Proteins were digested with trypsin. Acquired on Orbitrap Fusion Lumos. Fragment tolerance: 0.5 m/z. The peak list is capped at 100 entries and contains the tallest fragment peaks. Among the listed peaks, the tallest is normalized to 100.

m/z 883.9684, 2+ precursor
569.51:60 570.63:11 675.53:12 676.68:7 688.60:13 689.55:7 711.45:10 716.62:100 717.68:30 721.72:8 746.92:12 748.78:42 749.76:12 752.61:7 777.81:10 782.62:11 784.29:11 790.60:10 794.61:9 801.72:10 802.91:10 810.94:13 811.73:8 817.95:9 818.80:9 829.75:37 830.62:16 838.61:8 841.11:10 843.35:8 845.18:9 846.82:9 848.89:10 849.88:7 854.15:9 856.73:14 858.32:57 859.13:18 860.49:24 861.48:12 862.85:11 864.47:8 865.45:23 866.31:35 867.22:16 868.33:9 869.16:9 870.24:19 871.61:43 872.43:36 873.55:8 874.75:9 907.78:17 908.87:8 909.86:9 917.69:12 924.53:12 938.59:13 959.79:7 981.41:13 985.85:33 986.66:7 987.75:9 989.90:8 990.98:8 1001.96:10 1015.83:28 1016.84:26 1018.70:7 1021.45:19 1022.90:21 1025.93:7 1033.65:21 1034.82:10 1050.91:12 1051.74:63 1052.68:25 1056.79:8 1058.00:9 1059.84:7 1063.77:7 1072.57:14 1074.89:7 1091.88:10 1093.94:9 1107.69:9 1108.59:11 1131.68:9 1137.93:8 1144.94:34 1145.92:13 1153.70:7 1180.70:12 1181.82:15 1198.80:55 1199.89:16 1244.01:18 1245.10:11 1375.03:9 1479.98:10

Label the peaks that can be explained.
y5 = 569.51; y5+i = 570.63; y6 = 716.62; y6+i = 717.68; b7 = 752.61; y7 = 829.75; y7+i = 830.62; y14^2 = 848.89; b8 = 938.59; y8 = 1015.83; b9-18 = 1033.65; b9-18+i = 1034.82; b9 = 1051.74; b9+i = 1052.68; y9 = 1144.94; y9+i = 1145.92; b10 = 1198.80; b10+i = 1199.89; y10 = 1244.01; y10+i = 1245.10; y11 = 1375.03; b13 = 1479.98

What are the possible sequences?
1. AYSAMVEWLFPLALR (confidence 0.99)

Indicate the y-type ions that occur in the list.
y5, y6, y7, y8, y9, y10, y11 and y14.

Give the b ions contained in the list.
b7, b8, b9, b10 and b13.